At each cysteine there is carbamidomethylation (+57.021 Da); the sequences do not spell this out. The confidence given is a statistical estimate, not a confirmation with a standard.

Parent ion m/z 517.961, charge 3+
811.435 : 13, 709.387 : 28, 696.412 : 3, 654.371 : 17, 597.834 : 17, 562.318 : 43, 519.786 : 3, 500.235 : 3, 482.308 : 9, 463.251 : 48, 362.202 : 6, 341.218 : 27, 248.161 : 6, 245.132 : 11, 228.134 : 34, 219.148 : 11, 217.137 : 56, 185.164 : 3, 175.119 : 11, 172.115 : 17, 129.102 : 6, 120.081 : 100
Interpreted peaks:
m/z 175.12: y1 +R
m/z 696.41: y6
m/z 811.44: y7 +D
m/z 519.79: y9(2+) +NI
m/z 597.83: y11(2+) +GV
m/z 654.37: y12(2+) +L
m/z 245.13: b2 +ML
m/z 217.14: a2
Potential peptides:
  MLLGVNIDHVATLR, fairly high
Modifications: none
Elemental formula: C68H118N20O19S
Share of listed intensity explained: 28%
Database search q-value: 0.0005
Source protein: Pyridoxine 5'-phosphate synthase (pdxJ, Q88MY2)
Residues: 7-20
Taxon: Pseudomonas putida
Observed mass: 1550.861 Da
Order not shown by the fragments: M1-L2, G4-V5, N6-I7, H9-L13

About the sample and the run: Sample organism: Pseudomonas putida KT2440. Recorded for this sample: strain: PaW85 (KT2440 isogenic); material: whole cells; genotype: wild type; medium: M9 glucose + casamino acids; time: mid-log phase. Digestion enzyme: trypsin. The mass spectrometer used for acquisition was LTQ Orbitrap XL.